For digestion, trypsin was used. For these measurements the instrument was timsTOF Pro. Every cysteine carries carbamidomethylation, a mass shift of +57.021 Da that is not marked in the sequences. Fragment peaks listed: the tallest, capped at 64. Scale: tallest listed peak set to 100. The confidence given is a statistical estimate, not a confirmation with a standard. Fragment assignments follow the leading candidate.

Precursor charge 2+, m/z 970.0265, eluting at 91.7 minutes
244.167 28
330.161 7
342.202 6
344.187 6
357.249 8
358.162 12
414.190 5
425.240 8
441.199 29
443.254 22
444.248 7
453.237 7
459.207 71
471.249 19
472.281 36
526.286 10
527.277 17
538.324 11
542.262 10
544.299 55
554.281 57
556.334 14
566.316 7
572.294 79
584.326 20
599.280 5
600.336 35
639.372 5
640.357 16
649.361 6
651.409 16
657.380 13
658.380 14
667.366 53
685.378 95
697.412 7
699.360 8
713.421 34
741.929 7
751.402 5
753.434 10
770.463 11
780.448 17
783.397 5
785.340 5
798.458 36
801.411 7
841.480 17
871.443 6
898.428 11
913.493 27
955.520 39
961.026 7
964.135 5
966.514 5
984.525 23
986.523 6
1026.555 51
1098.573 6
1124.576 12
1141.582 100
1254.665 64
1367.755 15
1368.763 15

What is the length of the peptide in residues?
Residue count: 17.

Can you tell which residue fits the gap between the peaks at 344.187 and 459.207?
A residue mass of 115.027, that of aspartate (D), matches the observed gap of 115.020.

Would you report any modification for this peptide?
No.

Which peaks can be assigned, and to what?
y2 +PK: 244.167
y3 +L: 357.249
y4 +D: 472.281
y5 +Q: 600.336
y6 +L: 713.421
y7 +Q: 841.480
y8 +N: 955.520
y9 +A: 1026.555
y10 +D: 1141.582
y11 +L: 1254.665
y12 +L: 1367.755
b3 +TLE: 344.187
b4 +D: 459.207
b5 +L: 572.294
b6 +L: 685.378
b7 +L: 798.458
b8 +D: 913.493
b9 +A: 984.525
b10 +N: 1098.573
y10-NH3: 1124.576
b4-H2O: 441.199
b5-H2O: 554.281
b6-H2O: 667.366
b7-H2O: 780.448
b9-H2O: 966.514
a5: 544.299
a6: 657.380
a7: 770.463
precursor-H2O^2+: 961.026
internal DLL: 342.202
internal LED: 358.162
internal LEDL: 471.249
y12 13C: 1368.763

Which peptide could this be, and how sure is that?
TLEDLLLDANQLQDLPK (prob. 99%)